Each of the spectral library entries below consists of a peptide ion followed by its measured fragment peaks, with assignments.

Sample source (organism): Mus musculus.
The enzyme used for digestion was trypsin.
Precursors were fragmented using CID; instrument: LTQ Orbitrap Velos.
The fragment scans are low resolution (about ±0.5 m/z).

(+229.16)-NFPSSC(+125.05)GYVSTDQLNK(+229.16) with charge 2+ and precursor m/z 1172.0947
473.4	13	b2-H2O or y2-NH3
491.3	22	b2
604.9	8	?
713.6	8	y4-H2O
714.5	16	y4-NH3
731.4	20	y4
732.5	30	?
733.4	9	?
781.4	11	?
794.9	13	?
829.6	12	?
839.4	7	?
846.8	12	?
857.9	10	?
905.8	10	?
911.7	8	?
926.4	7	?
929.1	15	?
947.5	12	y6
948.5	9	y6 13C
952.7	8	?
963.6	11	?
964.6	16	?
989.7	13	?
990.4	20	b6
991.3	9	b6 13C
993.7	16	?
996.8	9	?
1000.5	15	y15²⁺
1015.0	8	?
1030.5	8	b7-NH3
1034.4	17	y7
1035.6	20	?
1037.0	13	?
1057.3	16	?
1071.7	12	?
1072.7	7	?
1102.2	10	?
1108.7	12	?
1109.6	20	?
1110.5	8	?
1116.6	8	y8-NH3
1122.9	7	?
1128.5	20	?
1129.8	9	?
1130.7	11	?
1133.5	26	y8
1134.6	28	?
1141.5	12	?
1143.3	11	?
1144.8	28	?
1150.4	19	?
1152.7	14	?
1154.6	32	?
1155.7	45	?
1156.7	13	?
1160.0	17	?
1163.4	17	?
1164.1	8	?
1182.4	8	a8
1190.5	11	?
1199.2	12	?
1201.5	7	?
1210.7	25	b8
1211.5	19	b8 13C
1216.5	22	?
1286.2	8	?
1287.5	12	?
1293.7	8	?
1309.8	15	?
1310.4	16	?
1344.4	13	?
1349.7	19	?
1353.6	9	y10
1354.7	15	?
1379.6	10	b10-NH3
1396.5	14	b10
1397.6	7	b10 13C
1404.2	10	?
1481.6	19	?
1495.3	7	?
1569.5	11	?
1592.6	10	?
1594.5	20	?
1612.6	55	b12
1613.6	60	b12 13C
1615.8	8	?
1634.7	14	?
1651.9	10	?
1714.5	7	?
1852.9	32	y14
1853.8	100	b14
1854.8	35	b14 13C
1871.7	8	?
1968.7	16	?
1969.8	8	?
1983.7	8	?
1985.6	9	?
1986.6	10	?
1987.8	8	?
P(correct): 99%

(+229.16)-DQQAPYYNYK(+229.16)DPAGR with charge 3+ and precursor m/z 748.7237
248.2	1	?
344.2	1	?
345.2	2	?
382.2	1	?
400.2	23	y4
401.2	6	y4 13C
565.3	6	?
566.3	3	?
601.5	2	?
666.6	6	?
667.6	1	?
672.3	4	b4
673.3	2	b4 13C
690.4	2	?
716.5	1	?
717.5	1	?
718.9	3	?
728.3	2	?
731.2	1	?
733.3	1	?
734.8	2	?
740.1	6	?
741.1	1	?
786.9	2	?
787.5	1	?
822.8	2	?
866.1	1	?
874.7	2	?
875.7	1	?
885.4	1	?
914.1	2	?
914.9	2	?
915.5	2	?
916.1	2	?
923.3	100	b11²⁺
924.1	13	?
925.0	2	?
931.5	4	?
932.4	7	b6
933.6	1	b6 13C
942.2	3	?
950.8	3	y14²⁺
999.3	3	?
1000.2	1	?
1007.5	2	?
1008.5	1	?
1035.3	1	?
1036.2	3	?
1044.5	8	?
1045.7	5	?
1111.5	3	?
1173.6	2	?
1174.6	1	?
P(correct): 99%

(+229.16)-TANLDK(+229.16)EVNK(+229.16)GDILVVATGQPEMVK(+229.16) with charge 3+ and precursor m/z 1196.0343
376.4	7	y1
606.4	16	y3
616.8	5	?
729.1	5	?
744.5	21	b5
745.5	6	b5 13C
778.9	12	?
797.3	6	?
823.3	14	?
832.5	52	y5
833.5	33	y5 13C
834.6	6	?
901.1	8	b10²⁺
901.9	6	?
929.7	5	b11²⁺
938.6	7	?
942.4	10	?
943.5	7	?
948.7	14	?
960.5	6	y6
978.8	7	?
985.2	6	?
987.3	92	b12²⁺
988.1	10	?
997.9	5	?
1017.4	29	y7
1018.6	14	y7 13C
1020.8	6	?
1043.7	37	b13²⁺
1057.8	6	?
1072.3	14	y16²⁺
1086.0	9	y24³⁺
1086.6	14	?
1091.3	6	?
1092.0	5	?
1099.9	41	b14²⁺
1100.6	38	?
1101.2	12	?
1102.0	9	?
1118.6	19	y8
1119.6	13	y8 13C
1120.8	7	?
1129.3	11	y17²⁺
1132.5	5	?
1136.1	22	?
1141.1	13	?
1141.8	6	?
1144.2	8	?
1149.9	100	b15²⁺
1150.7	19	?
1153.6	7	?
1154.4	6	?
1175.5	9	?
1179.5	7	?
1181.5	6	?
1199.1	12	b16²⁺
1199.8	27	?
1230.8	5	b7
1234.9	40	b17²⁺
1236.8	5	?
1263.3	5	?
1271.8	6	y10-NH3
1276.1	7	?
1276.8	11	?
1285.6	21	b18²⁺
1287.1	6	?
1288.7	29	y10
1289.6	13	y10 13C
1290.7	9	?
1305.3	8	?
1314.3	14	?
1322.3	20	?
1323.5	6	?
1329.9	6	b8
1364.4	16	?
1369.3	9	?
1378.0	76	b20²⁺
1379.0	14	?
1379.7	5	?
1387.7	9	y11
1388.7	13	?
1389.7	5	?
1412.4	9	?
1422.1	42	y20²⁺
1423.2	6	?
1490.8	6	b22²⁺
1491.8	7	?
1501.8	7	?
1606.5	8	?
1613.9	13	y13
1614.9	15	y13 13C
1615.9	7	?
1670.4	7	?
1679.1	5	?
1708.2	9	?
1715.2	21	?
1716.6	40	?
1717.6	7	?
1786.0	7	y15
1787.2	7	y15 13C
P(correct): 99%

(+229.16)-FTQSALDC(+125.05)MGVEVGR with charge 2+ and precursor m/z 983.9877
331.2	3	y3
376.2	10	?
377.3	7	?
460.3	4	?
478.3	4	b2
606.3	8	b3
616.5	4	y6
659.3	2	?
665.6	2	?
675.3	3	b4-H2O
684.0	5	?
687.5	14	?
688.6	4	?
693.4	7	b4
694.4	2	b4 13C
709.5	8	?
746.4	3	b5-H2O
747.5	2	?
759.2	5	?
764.4	8	b5
765.4	5	b5 13C
781.4	2	?
802.5	3	?
832.3	2	?
849.5	2	?
860.8	4	?
877.4	4	b6
878.5	7	?
884.7	2	?
895.7	4	?
905.1	5	?
906.4	2	?
913.6	2	?
922.6	2	?
934.7	3	?
935.5	3	?
939.5	5	?
944.9	2	?
954.1	11	?
955.1	3	?
958.4	2	y8-NH3
961.8	9	?
963.0	100	?
964.0	11	?
964.9	2	?
966.5	4	?
971.5	3	?
975.7	57	?
976.5	15	?
977.2	4	?
992.5	11	b7
993.5	13	?
994.4	2	?
1034.8	2	?
1054.5	5	?
1060.9	4	?
1073.4	4	y9-NH3
1090.4	6	y9
1091.5	5	y9 13C
1104.4	2	?
1109.7	3	?
1123.5	2	?
1169.5	9	?
1173.3	2	?
1203.5	4	?
1204.5	5	?
1205.4	2	?
1220.4	2	b8
1221.7	4	?
1238.5	5	?
1275.5	5	?
1281.5	5	?
1282.6	2	?
1283.5	3	?
1312.9	2	?
1352.5	2	?
1361.6	5	y12
1362.6	7	?
1363.5	2	?
1409.5	4	?
1417.6	4	?
1480.7	2	?
1489.7	3	?
1508.6	4	?
1516.9	2	?
1549.5	4	?
1575.6	2	?
1590.7	4	y14
1591.6	9	?
1592.7	3	?
1593.6	2	?
1636.8	4	b12
1637.6	7	?
1736.7	4	?
1738.7	3	?
1809.8	3	?
1810.7	6	?
1811.6	4	?
1812.8	3	?
1813.8	6	?
P(correct): 99%